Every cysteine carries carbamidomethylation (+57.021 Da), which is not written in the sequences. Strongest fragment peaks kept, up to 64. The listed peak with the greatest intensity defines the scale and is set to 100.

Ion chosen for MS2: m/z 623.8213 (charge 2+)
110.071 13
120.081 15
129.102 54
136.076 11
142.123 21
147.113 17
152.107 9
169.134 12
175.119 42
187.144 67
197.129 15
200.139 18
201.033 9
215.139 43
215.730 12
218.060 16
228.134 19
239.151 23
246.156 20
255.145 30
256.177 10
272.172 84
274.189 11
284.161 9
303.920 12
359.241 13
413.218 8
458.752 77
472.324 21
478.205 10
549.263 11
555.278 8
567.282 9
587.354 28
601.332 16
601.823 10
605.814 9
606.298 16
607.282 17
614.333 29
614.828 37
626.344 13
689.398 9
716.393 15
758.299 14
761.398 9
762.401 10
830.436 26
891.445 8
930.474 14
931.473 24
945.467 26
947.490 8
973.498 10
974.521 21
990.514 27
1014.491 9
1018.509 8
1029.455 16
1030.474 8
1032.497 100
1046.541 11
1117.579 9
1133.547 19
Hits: {"LTSDNEDLLAR": "90%"}
PTMs: none
Elemental formula: C51H87N15O21
Precursor error: +6.4 ppm
Matched intensity: 35%
Bonds covered: 10 of 10
Protein's organism: Mus musculus
Order not shown by the fragments: none
Ions assigned:
110.071 13 ?
120.081 15 ?
129.102 54 ?
136.076 11 ?
142.123 21 ?
147.113 17 ?
152.107 9 ?
169.134 12 ?
175.119 42 y1
187.144 67 a2
197.129 15 b2-H2O
200.139 18 ?
201.033 9 ?
215.139 43 b2
215.730 12 ?
218.060 16 ?
228.134 19 ?
239.151 23 ?
246.156 20 y2
255.145 30 ?
256.177 10 ?
272.172 84 ?
274.189 11 ?
284.161 9 b3-H2O
303.920 12 ?
359.241 13 y3
413.218 8 ?
458.752 77 ?
472.324 21 y4
478.205 10 ?
549.263 11 ?
555.278 8 ?
567.282 9 y10(2+)
587.354 28 y5
601.332 16 ?
601.823 10 ?
605.814 9 ?
606.298 16 ?
607.282 17 ?
614.333 29 ?
614.828 37 ?
626.344 13 ?
689.398 9 ?
716.393 15 y6
758.299 14 ?
761.398 9 ?
762.401 10 ?
830.436 26 y7
891.445 8 ?
930.474 14 ?
931.473 24 ?
945.467 26 y8
947.490 8 ?
973.498 10 ?
974.521 21 ?
990.514 27 ?
1014.491 9 y9-H2O
1018.509 8 ?
1029.455 16 ?
1030.474 8 ?
1032.497 100 y9
1046.541 11 ?
1117.579 9 ?
1133.547 19 y10

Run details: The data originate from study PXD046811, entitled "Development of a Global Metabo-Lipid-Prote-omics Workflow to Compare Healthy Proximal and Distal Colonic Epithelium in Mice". Organism: Mus musculus. Protease for the digest: trypsin. How were the spectra acquired? On Q Exactive HF-X, using HCD.